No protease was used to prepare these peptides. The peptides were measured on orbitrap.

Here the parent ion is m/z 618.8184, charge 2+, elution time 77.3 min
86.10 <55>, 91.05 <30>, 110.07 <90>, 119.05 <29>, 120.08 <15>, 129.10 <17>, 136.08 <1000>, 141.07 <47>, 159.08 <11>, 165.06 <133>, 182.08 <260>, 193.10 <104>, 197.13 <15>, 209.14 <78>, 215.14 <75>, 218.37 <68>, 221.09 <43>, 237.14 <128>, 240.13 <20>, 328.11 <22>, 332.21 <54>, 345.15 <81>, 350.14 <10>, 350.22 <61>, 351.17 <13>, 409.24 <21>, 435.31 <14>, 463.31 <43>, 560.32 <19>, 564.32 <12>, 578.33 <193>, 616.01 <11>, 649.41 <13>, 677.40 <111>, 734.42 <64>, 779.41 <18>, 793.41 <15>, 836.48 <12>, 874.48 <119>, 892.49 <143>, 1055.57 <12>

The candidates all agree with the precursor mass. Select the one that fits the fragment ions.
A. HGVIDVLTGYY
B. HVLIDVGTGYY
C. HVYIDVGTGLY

Choice B (HVLIDVGTGYY).

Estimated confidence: 99%
Fragment matches: imm. Y = 136.08, y1 = 182.08, b5 = 578.33, b9 = 892.49, b2 = 237.14, b9-18 = 874.48, b6 = 677.40, int GY-28 = 193.10, imm. H = 110.07, y2 = 345.15, a2 = 209.14, b7 = 734.42, b3 = 350.22, imm. L/I = 86.10, b3-18 = 332.21, int GT-18 = 141.07, int GY = 221.09, b4 = 463.31, b8-18^2+ = 409.24, b5-18 = 560.32, a4 = 435.31, a6 = 649.41, b10 = 1055.57, int GT = 159.08